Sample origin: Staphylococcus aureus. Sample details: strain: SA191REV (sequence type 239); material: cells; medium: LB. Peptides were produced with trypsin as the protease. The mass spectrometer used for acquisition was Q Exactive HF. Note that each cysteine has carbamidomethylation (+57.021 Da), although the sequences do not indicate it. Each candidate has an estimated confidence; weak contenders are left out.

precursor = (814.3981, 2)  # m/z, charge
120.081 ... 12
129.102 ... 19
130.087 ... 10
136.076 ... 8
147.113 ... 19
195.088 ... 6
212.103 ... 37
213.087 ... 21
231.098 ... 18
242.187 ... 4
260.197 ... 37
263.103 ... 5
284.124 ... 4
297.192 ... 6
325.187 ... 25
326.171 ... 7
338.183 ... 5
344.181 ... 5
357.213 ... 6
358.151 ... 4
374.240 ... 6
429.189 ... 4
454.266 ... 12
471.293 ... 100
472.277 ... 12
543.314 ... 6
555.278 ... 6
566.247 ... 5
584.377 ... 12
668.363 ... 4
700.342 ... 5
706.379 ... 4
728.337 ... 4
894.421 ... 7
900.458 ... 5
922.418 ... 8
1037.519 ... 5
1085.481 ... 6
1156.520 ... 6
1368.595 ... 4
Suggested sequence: FDQSLHGHYAPDIK - 0.75; else FDQSLHGHYAPDLK - 0.20
The sequence fits with Ile and with Leu.
Precursor neutral mass: 1626.782 Da
What each peak is for the leading candidate: [(120.081, "imm F"), (129.102, "y1-H2O"), (130.087, "y1-NH3"), (136.076, "imm Y"), (147.113, "y1"), (242.187, "y2-H2O"), (260.197, "y2"), (263.103, "b2"), (284.124, "internal APD"), (326.171, "internal PDI"), (338.183, "internal SLH"), (357.213, "y3-H2O"), (358.151, "internal GHY"), (429.189, "internal GHYA"), (454.266, "y4-H2O"), (472.277, "y4"), (543.314, "y5"), (700.342, "a6"), (706.379, "y6"), (728.337, "b6"), (894.421, "a8"), (900.458, "y8"), (922.418, "b8"), (1037.519, "y9"), (1085.481, "b9"), (1156.520, "b10"), (1368.595, "b12")]